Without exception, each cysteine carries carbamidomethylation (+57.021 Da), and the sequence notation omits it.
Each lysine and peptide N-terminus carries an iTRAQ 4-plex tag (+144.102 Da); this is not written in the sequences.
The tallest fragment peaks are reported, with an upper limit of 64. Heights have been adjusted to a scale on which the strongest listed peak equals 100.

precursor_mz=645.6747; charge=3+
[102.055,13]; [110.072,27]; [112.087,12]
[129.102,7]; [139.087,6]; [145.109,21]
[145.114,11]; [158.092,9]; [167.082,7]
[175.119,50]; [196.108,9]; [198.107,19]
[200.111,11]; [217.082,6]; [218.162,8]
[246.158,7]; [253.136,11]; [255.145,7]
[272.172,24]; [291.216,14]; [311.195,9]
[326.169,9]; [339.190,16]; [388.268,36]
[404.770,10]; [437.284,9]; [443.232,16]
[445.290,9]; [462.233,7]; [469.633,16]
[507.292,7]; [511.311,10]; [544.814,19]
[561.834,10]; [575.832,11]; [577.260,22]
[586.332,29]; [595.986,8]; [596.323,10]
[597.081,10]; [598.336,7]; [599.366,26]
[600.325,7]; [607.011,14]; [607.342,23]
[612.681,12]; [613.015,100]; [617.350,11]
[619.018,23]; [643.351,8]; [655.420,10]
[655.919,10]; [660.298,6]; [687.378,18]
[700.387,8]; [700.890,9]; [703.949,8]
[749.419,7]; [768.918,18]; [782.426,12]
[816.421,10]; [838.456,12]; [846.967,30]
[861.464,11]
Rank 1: RHS[Phospho]IEKETPTNVR
Estimated confidence: 99%
Runners-up: none
Formula: C73[13C]6H136N25[15N]2O27P
Mass error: +2.3 ppm
Explained intensity: 42%
Backbone bonds with an ion: 5 of 12
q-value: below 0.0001
Neutral mass: 1934.002 Da
Order taken from the database: R1-E5, P9-V12
Identified fragments: 102.06 -> immonium E, 110.07 -> immonium H, 112.09 -> immonium R-NH3, 145.11 -> whole tag, 158.09 -> y1-NH3, 175.12 -> y1, 507.29 -> b3-H3PO4, 511.31 -> b6-H3PO4^2+, 544.81 -> y8^2+, 575.83 -> b7-H3PO4^2+, 586.33 -> y5, 600.33 -> y9-H2O^2+, 613.02 -> precursor-H3PO4^3+, 687.38 -> y6, 700.39 -> y11-H3PO4^2+, 700.89 -> y11-H3PO4^2+ isotope, 749.42 -> b5-H3PO4, 768.92 -> y12-H3PO4^2+, 782.43 -> b11-H3PO4^2+, 816.42 -> y7

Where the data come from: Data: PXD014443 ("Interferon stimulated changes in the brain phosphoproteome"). Species: Mus musculus. Conditions of this sample: material: primary astrocytes; extract: singly phosphorylated peptides; fraction: 2. The proteins underwent trypsin digestion. The mass spectrometer used for acquisition was Q Exactive.